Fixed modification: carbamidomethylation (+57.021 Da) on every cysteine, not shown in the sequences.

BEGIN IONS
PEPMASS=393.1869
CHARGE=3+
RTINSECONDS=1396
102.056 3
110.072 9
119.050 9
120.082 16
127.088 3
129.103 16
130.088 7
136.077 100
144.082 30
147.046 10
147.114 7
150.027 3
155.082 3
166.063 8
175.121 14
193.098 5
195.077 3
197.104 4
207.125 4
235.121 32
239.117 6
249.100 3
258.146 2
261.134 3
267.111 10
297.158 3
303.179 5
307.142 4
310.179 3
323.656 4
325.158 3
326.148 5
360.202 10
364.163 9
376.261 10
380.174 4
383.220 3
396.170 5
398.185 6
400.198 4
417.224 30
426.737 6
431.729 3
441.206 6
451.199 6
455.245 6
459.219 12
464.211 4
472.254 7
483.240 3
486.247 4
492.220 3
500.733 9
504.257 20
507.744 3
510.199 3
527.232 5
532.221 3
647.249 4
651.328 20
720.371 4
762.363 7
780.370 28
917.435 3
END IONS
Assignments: 175.121 y1 +R, 303.179 y2 +Q, 360.202 y3 +G, 417.224 y4 +G, 504.257 y5 +S, 651.328 y6 +F, 780.370 y7 +E, 917.435 y8 +H, 459.219 y8++, 507.744 y9++ +P, 398.185 b3 +YPH, 527.232 b4 +E, 400.198 y4-NH3, 486.247 y5-H2O, 762.363 y7-H2O, 380.174 b3-H2O, 207.125 int. PH-CO, 235.121 int. PH, 239.117 int. HE-CO, 249.100 int. HE-H2O, 267.111 int. HE, 364.163 int. PHE, 102.056 E immonium, 110.072 H immonium, 120.082 F immonium, 136.077 Y immonium
Match: YPHEFSGGQR
Match confidence: 99%
Mods: none | Formula: C52H72N16O16 | Calculated monoisotopic mass: 1176.5312 Da | Mass error: +6.5 ppm | Share of listed intensity explained: 63% | Cleavages seen: 9 of 9 | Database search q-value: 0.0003 | Observed mass: 1176.539 Da | Residues the ladder does not order: none

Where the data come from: Proteolysis: trypsin. Spectra were acquired by HCD fragmentation; the instrument was Orbitrap Fusion Lumos.